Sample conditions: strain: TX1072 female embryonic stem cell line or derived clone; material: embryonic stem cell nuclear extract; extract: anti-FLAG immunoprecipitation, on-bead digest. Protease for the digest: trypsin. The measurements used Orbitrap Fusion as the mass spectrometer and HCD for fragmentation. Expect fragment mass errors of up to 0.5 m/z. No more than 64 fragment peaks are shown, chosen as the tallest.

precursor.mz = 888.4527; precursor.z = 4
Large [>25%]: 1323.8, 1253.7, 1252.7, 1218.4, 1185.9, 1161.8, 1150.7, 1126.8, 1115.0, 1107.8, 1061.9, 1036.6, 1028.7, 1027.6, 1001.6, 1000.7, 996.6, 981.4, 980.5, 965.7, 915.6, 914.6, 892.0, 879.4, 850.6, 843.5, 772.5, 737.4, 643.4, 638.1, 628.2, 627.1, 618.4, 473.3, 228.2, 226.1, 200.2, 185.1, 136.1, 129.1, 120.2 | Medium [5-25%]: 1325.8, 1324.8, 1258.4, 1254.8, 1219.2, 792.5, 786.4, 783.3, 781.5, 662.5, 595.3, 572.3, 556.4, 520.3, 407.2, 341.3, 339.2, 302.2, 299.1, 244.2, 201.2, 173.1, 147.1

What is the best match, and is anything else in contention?
1. QDYIDYSDSGKNTLVTEAVQAPQLAAEAVNVIK 99%

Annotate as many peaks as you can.
  129.1 y1-18
  136.1 Y immonium
  147.1 y1
  226.1 b2-18
  244.2 b2
  341.3 y3-18
  407.2 b3
  473.3 y4
  520.3 b4
  572.3 y5
  627.1 y12(2+)
  643.4 y6
  662.5 y13(2+)
  772.5 y7
  843.5 y8
  850.6 b15(2+)
  914.6 y9
  965.7 b17(2+)
  1027.6 y10
  1252.7 y12
  1253.7 y12+i
  1323.8 y13
  1324.8 y13+i

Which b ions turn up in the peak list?
b2, b3, b4, b15 and b17.

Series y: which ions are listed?
y1, y4, y5, y6, y7, y8, y9, y10, y12 and y13.

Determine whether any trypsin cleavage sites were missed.
The count is 1, after K11.